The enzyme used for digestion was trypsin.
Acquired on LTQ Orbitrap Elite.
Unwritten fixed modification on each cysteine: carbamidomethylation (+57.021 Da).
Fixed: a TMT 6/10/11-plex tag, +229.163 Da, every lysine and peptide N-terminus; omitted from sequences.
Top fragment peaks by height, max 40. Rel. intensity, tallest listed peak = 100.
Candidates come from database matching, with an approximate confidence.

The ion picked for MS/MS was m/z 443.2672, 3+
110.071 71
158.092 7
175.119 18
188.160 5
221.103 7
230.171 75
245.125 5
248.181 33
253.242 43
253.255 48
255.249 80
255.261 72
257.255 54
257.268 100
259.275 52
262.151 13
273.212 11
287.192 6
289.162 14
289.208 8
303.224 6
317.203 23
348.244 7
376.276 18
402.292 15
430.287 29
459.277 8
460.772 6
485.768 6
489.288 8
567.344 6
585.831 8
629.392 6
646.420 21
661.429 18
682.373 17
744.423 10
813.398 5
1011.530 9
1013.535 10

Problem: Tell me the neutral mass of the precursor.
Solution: 1326.780 Da, found by subtracting 1.00728 from the m/z and multiplying the difference by 3.

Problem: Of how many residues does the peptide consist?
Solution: It has 7 residues.

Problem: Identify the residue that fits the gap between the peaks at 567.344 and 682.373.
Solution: Gap of 115.029 observed, consistent with residue mass 115.027 for aspartate (D).

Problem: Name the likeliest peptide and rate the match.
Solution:
#1 SIHDNRK (prob. 0.98)

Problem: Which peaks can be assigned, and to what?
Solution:
mz,ion
376.276,y(1)
646.420,y(3)
317.203,b(1)
430.287,b(2)
567.344,b(3)
682.373,b(4)
629.392,y(3)-NH3
744.423,y(4)-NH3
289.208,a(1)
402.292,a(2)
110.071,immonium H
230.171,intact tag

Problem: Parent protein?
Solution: Dermatopontin (MGAL_10B003483, A0A8B6EBN9), residues 98 to 104; it is shared, with other genes numbering 1.